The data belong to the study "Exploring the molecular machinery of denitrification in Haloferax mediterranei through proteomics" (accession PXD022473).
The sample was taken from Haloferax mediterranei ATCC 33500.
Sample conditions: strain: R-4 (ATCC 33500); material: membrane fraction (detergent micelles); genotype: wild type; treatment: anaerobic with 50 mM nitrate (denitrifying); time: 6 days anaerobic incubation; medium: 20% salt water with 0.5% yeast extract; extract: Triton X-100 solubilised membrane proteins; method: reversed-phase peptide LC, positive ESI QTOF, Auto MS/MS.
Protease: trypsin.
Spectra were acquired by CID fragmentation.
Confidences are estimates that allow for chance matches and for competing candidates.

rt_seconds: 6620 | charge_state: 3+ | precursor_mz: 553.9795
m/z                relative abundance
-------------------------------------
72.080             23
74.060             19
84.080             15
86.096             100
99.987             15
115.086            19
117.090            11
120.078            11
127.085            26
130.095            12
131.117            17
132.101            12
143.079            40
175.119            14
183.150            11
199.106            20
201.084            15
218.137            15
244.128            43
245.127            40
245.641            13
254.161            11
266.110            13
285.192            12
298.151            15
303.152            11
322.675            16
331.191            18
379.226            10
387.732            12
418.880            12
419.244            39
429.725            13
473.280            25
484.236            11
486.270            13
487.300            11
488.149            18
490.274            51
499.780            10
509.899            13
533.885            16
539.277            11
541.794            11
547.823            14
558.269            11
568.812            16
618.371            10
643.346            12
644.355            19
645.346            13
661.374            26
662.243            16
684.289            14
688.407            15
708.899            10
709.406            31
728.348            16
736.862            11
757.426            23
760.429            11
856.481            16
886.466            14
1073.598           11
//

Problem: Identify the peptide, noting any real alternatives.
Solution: {"AATPFVEGLLK(+43.01)AFPR": "90%"}

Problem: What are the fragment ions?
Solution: 72.080 -> immonium V, 74.060 -> immonium T, 86.096 -> immonium L/I, 115.086 -> a2, 120.078 -> immonium F, 143.079 -> b2, 175.119 -> y1, 199.106 -> internal TP, 244.128 -> b3, 245.127 -> internal PF, 245.641 -> y4^2+, 254.161 -> y2-H2O, 285.192 -> internal LK(+43.01), 322.675 -> y5-NH3^2+, 331.191 -> y5^2+, 387.732 -> y6^2+, 490.274 -> y4, 643.346 -> internal PFVEGL, 661.374 -> y5, 708.899 -> y12^2+, 757.426 -> y6-NH3, 886.466 -> b9, 1073.598 -> y9

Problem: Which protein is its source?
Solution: Uracil phosphoribosyltransferase (upp, I3R8S6), residues 87 to 101.

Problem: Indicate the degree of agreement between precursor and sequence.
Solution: Calculated m/z 553.9788 implies an error of +1.4 ppm.

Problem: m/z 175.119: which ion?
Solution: At m/z 175.119 the ion is y1, which denotes the last residue (R), charge 1+.

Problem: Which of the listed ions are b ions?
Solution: b2, b3 and b9.